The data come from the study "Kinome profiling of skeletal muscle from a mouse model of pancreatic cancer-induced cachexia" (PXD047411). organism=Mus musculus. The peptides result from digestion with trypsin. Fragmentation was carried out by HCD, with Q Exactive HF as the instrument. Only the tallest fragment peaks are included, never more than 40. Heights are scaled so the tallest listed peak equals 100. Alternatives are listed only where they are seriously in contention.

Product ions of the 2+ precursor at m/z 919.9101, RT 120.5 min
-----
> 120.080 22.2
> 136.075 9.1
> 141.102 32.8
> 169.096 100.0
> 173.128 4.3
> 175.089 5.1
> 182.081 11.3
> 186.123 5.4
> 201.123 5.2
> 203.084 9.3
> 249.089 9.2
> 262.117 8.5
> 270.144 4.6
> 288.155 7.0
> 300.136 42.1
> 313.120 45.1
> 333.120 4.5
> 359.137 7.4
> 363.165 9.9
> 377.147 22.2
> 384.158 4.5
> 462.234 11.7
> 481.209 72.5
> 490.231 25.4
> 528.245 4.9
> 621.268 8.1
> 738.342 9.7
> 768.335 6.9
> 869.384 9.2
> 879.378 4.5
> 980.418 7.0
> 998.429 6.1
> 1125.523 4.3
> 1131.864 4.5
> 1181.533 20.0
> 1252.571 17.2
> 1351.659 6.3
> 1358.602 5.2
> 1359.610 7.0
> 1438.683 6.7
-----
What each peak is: 182.08 (y1 +Y), 313.12 (y2 +M), 384.16 (y3 +A), 481.21 (y4 +P), 249.09 (b2 +M(+15.99)T), 377.15 (b3 +Q), 490.23 (b4 +I), 621.27 (b5 +M), 768.34 (b6 +F), 998.43 (b8 +ET), 1358.60 (b11 +FNV), 359.14 (b3-H2O), 879.38 (b7-H2O), 980.42 (b8-H2O), 462.23 (a4), 141.10 (internal-PA-CO), 169.10 (internal-PA), 175.09 (internal-AM-CO), 203.08 (internal-AM), 262.12 (internal-FN), 300.14 (internal-PAM), 363.17 (internal-TFN), 120.08 (immonium F), 136.08 (immonium Y), 1359.61 (b11 13C)
Proposed peptide: M(+15.99)TQIMFETFNVPAMY (high)
Precursor mass error: -1.8 ppm | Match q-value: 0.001 | Specificity: one end was not made by the enzyme